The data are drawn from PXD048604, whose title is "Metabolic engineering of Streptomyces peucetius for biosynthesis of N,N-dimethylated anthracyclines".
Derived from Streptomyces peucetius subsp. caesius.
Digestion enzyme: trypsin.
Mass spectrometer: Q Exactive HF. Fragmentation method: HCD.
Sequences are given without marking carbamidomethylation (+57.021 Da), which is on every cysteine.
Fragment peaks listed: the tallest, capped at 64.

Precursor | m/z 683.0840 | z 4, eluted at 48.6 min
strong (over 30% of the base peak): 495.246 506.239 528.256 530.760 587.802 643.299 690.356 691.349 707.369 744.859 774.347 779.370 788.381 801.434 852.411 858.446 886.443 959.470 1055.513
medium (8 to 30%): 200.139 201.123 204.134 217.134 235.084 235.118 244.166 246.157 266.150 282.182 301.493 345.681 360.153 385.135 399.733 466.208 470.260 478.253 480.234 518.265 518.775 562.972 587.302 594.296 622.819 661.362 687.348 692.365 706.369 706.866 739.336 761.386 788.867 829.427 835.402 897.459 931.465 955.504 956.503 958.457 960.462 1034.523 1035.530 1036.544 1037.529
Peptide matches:
1. TGEHSQVLHALAEDSVPALMHCAAGK (confidence 0.99)
Molecular formula: C115H185N35O38S2 | Calculated monoisotopic mass: 2728.3061 Da | Precursor error: +0.3 ppm | Share of listed intensity explained: 49% | Bonds covered: 15 of 25 | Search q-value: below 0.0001 | Residues the ladder does not order: T1-V7, A18-L19, C22-A24, G25-K26
Marked peaks: 204.134 [y2], 282.182 [int PAL], 495.246 [b9++], 506.239 [y5], 528.256 [y10++], 530.760 [b10++], 587.302 [b11++], 587.802 [b11++ M+1], 622.819 [b12++], 643.299 [y6], 687.348 [b13++], 739.336 [b7], 744.859 [b14++], 774.347 [y7], 779.370 [b15-H2O++], 788.381 [b15++], 835.402 [y16++], 852.411 [b8], 886.443 [b17++], 958.457 [y9], 1036.544 [y20-H2O++], 1055.513 [y10]